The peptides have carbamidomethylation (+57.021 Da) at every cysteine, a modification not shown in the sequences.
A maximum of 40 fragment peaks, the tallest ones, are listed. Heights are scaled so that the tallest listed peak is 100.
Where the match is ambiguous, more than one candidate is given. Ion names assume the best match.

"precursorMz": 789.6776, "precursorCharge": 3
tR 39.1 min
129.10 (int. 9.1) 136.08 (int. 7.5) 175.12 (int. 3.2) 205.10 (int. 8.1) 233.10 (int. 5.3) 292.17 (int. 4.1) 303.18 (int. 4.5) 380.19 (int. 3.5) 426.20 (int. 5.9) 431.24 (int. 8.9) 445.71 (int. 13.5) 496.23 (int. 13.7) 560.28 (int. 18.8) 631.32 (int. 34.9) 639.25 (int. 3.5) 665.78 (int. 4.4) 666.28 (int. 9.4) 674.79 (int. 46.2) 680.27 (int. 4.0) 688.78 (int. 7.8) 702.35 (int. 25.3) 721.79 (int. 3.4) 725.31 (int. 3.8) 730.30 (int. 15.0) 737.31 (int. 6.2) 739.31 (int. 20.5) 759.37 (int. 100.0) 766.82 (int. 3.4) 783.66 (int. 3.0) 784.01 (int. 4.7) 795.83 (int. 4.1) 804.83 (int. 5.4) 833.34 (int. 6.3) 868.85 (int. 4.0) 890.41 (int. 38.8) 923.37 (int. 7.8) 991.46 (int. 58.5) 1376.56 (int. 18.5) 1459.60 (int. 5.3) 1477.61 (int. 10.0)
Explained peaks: 175.12 (y1 +R) | 303.18 (y2 +Q) | 431.24 (y3 +Q) | 560.28 (y4 +E) | 631.32 (y5 +A) | 702.35 (y6 +A) | 759.37 (y7 +G) | 380.19 (y7^2) | 890.41 (y8 +M) | 445.71 (y8^2) | 991.46 (y9 +T) | 496.23 (y9^2) | 292.17 (b2 +YK) | 737.31 (b6) | 923.37 (b8 +GE) | 639.25 (b11^2 +QN[Ammonia-loss]E) | 1376.56 (b12 +V) | 688.78 (b12^2) | 1477.61 (b13 +T) | 739.31 (b13^2) | 804.83 (b14^2 +M) | 833.34 (b15^2 +G) | 868.85 (b16^2 +A) | 680.27 (b12-NH3^2) | 1459.60 (b13-H2O) | 730.30 (b13-H2O^2) | 795.83 (b14-H2O^2) | 784.01 (precursor-NH3^3) | 205.10 (int TM-CO) | 233.10 (int TM) | 136.08 (imm(Y))
Proposed peptides:
1. YKDSNEGEQN[Ammonia-loss]EVTMGAAEQQR: low, 45%
2. YKDSNEGEQ[Ammonia-loss]NEVTMGAAEQQR: very low, 25%
The peaks do not settle the modification site.

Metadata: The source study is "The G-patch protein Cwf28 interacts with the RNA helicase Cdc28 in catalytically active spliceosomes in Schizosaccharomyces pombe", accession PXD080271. This one is from Schizosaccharomyces pombe. The sample: strain: h- cwf28-TAP::KanMX4; genotype: Cwf28 C-terminally TAP-tagged; material: tandem affinity purification eluate from cells; treatment: bait: Cwf28-TAP; medium: YE + 5S, 32 °C; extract: tandem affinity purification, tryptic digest. Digestion was done with trypsin. Mass spectrometer LTQ Orbitrap Elite, fragmentation HCD.